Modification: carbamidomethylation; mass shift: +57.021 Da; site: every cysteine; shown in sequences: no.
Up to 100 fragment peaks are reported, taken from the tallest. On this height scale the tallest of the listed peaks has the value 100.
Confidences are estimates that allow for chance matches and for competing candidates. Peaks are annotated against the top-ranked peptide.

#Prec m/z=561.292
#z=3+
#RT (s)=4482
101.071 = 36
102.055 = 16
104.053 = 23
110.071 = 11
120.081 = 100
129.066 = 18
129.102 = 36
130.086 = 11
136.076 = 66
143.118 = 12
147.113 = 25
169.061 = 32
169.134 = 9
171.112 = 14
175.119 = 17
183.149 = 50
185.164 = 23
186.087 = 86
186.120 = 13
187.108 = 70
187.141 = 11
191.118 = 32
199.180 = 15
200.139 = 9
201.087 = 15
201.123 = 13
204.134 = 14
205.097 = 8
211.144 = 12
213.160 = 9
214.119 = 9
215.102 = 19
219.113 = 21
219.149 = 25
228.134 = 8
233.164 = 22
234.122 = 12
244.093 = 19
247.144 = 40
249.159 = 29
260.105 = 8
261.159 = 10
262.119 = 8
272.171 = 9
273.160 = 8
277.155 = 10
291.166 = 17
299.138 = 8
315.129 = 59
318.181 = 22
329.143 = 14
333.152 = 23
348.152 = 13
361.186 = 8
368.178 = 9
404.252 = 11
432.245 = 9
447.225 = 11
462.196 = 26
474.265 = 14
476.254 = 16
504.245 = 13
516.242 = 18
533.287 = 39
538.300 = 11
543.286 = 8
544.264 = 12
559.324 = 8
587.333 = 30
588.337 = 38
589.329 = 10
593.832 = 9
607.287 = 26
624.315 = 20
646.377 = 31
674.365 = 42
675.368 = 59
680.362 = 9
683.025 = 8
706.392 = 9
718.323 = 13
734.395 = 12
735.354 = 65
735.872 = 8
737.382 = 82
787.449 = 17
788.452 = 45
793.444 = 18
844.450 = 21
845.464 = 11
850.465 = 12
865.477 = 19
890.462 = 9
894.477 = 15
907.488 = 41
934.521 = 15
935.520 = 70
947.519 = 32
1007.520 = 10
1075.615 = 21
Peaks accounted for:
147.113,y1 +K
204.134,y2 +G
291.166,y3 +S
404.252,y4 +I
533.287,y5 +E
680.362,y6 +F
737.382,y7 +G
850.465,y8 +I
947.519,y9 +P
474.265,y9^2
538.300,y10^2 +Q
200.139,b2 +KA
476.254,b4 +FE
607.287,b5 +M
735.354,b6 +Q
368.178,b6^2
129.102,y1-H2O
130.086,y1-NH3
187.108,y2-NH3
273.160,y3-H2O
718.323,b6-NH3
318.181,int. IGF
447.225,int. IGFE
101.071,imm. Q
102.055,imm. E
104.053,imm. M
120.081,imm. F
Peptide call: KAFEMQPIGFEISGK, high
Modifications: none
Formula: C77H120N18O22S
Cleavages seen: 12 of 14
Neutral mass: 1680.854 Da
Order taken from the database: K1-A2, F3-E4
Likely also present: GQFLSPLAMR [z=2] - y1 175.119, b2 186.087, y5 587.333, y6 674.365, y7 787.449, y8 934.521

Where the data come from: Pellets and lyophilized supernatants were lysed in SDS/TEAB, reduced with DTT, alkylated with IAA and trypsin-digested on S-Trap columns. 1D nanoLC-MS/MS ran on a 75 cm C18 column with a 140 min gradient on an Orbitrap Exploris 480, top-15 DDA. The peptides result from digestion with trypsin. Fragmentation was carried out by HCD, with Orbitrap Exploris 480 as the instrument.